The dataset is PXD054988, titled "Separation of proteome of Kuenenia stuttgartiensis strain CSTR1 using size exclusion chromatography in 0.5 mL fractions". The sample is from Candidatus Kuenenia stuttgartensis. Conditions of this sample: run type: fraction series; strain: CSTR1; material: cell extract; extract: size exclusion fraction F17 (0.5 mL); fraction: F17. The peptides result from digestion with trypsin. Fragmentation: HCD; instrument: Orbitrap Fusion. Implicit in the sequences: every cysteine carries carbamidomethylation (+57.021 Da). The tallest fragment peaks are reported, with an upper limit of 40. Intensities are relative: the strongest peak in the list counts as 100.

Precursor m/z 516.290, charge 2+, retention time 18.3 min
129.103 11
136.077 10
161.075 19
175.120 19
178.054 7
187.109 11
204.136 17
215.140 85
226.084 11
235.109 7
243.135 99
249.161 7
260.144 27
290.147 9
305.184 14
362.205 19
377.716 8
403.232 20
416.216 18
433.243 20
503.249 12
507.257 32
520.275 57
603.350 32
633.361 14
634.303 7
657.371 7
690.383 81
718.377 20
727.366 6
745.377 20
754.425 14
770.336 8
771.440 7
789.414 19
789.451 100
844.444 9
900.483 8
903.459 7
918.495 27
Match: IEVGISAGTGK (99%)
PTMs: none; Chemical formula: C44H78N12O16; Bond coverage: 9 of 10; Precursor neutral mass: 1030.565 Da; Order not fixed by the main ion series: G10-K11
Labelled peaks:
204.136	y2
305.184	y3
362.205	y4
433.243	y5
520.275	y6
633.361	y7
690.383	y8
789.451	y9
918.495	y10
243.135	b2
129.103	y1-H2O
187.109	y2-NH3
416.216	y5-NH3
503.249	y6-NH3
771.440	y9-H2O
900.483	y10-H2O
215.140	a2
Probably mixed in: QNADSLLDR, charge 2, m/z 516.26; its peaks: y1 175.120, y2 290.147, y3 403.232, y5 603.350, y6 718.377, y7 789.414, y8 903.459